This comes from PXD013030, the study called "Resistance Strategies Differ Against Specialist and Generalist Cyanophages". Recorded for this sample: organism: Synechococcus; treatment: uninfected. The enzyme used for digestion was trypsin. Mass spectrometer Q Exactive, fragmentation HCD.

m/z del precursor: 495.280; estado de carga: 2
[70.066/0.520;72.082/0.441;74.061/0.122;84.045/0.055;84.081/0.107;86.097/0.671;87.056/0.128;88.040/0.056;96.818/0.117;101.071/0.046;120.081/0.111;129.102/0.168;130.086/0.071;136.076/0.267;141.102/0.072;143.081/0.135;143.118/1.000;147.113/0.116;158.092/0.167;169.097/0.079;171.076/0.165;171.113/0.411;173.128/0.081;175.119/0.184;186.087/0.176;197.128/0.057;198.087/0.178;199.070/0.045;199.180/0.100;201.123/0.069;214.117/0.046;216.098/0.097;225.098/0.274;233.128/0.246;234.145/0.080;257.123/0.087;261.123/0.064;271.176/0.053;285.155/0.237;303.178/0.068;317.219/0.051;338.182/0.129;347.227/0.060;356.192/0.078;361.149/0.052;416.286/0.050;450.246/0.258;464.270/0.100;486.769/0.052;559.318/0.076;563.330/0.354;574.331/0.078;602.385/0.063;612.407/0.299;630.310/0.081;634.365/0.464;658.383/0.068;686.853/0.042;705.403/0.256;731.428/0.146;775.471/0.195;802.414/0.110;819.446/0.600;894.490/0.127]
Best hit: AVNAALFQR 0.99
Formula: C44H72N14O12; Calculated mass: 988.5454 Da; Intensity explained: 57%; Backbone bonds with an ion: 7 of 8; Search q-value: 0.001; Precursor neutral mass: 988.545 Da; Cleavage: one end was not made by the enzyme; Order not shown by the fragments: A1-V2
Explained peaks:
72.082 → immonium V
84.045 → immonium Q-NH3
86.097 → immonium L/I
87.056 → immonium N
101.071 → immonium Q
120.081 → immonium F
143.081 → internal AA
143.118 → a2
158.092 → y1-NH3
171.113 → b2
175.119 → y1
186.087 → internal NA
214.117 → internal VN
257.123 → internal NAA
285.155 → b3
303.178 → y2
338.182 → b4-H2O
356.192 → b4
450.246 → y3
486.769 → precursor-NH3^2+
563.330 → y4
634.365 → y5
705.403 → y6
802.414 → y7-NH3
819.446 → y7